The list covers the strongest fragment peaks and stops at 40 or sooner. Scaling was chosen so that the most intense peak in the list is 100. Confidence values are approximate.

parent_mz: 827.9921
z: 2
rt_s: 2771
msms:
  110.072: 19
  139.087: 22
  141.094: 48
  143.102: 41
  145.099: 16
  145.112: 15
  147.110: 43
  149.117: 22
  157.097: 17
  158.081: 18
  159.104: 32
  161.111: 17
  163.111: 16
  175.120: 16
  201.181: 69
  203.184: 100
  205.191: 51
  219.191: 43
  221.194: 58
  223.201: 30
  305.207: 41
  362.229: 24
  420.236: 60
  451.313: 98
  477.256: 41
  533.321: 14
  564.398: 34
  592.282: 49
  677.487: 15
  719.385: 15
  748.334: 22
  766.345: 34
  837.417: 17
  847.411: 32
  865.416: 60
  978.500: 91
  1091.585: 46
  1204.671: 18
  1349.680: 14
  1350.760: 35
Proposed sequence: (itraq8)-GDN(deam)SSVLIIK(itraq8)
Match confidence: 99%
Error: -4.0 ppm | Explained intensity: 40% | Cleavages seen: 8 of 9 | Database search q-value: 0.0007 | Measured neutral mass: 1653.970 Da | Residues the ladder does not order: none
Ions assigned: 362.229 b1; 451.313 y1; 477.256 b2; 564.398 y2; 592.282 b3; 677.487 y3; 748.334 b5-H2O; 766.345 b5; 837.417 a6; 847.411 b6-H2O; 865.416 b6; 978.500 b7; 1091.585 b8; 1204.671 b9

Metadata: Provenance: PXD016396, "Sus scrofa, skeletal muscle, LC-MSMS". This one is from Sus scrofa domesticus. Enzyme: trypsin. Acquisition: HCD on Orbitrap Fusion.